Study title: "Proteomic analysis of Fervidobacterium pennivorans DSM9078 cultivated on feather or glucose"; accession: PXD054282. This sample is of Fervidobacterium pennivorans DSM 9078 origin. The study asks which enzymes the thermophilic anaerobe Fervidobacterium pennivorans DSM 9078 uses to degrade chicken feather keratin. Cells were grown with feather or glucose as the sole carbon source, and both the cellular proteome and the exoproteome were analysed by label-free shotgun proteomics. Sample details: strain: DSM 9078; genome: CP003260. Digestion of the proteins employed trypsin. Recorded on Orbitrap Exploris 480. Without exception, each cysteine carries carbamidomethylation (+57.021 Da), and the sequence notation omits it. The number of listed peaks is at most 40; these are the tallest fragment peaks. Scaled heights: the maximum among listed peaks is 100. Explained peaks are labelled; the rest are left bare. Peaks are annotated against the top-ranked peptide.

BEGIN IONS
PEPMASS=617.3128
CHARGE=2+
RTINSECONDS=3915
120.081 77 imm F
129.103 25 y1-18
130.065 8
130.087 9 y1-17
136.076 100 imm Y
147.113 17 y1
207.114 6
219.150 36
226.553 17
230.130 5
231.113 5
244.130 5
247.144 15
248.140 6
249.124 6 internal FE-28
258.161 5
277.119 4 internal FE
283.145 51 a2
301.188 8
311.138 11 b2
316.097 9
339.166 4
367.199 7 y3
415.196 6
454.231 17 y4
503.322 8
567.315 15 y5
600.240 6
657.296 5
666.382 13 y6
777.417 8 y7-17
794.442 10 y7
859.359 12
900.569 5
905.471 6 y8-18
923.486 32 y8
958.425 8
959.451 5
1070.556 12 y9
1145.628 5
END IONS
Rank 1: YFEQVLSGYK (secure, 99%)
Modifications: none
Molecular formula: C59H84N12O17
Monoisotopic mass: 1232.6077 Da
Mass error: +2.7 ppm
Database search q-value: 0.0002
Source protein: Probable GTP-binding protein EngB (engB, H9UA13)
Observed mass: 1232.611 Da
Order not fixed by the main ion series: G8-Y9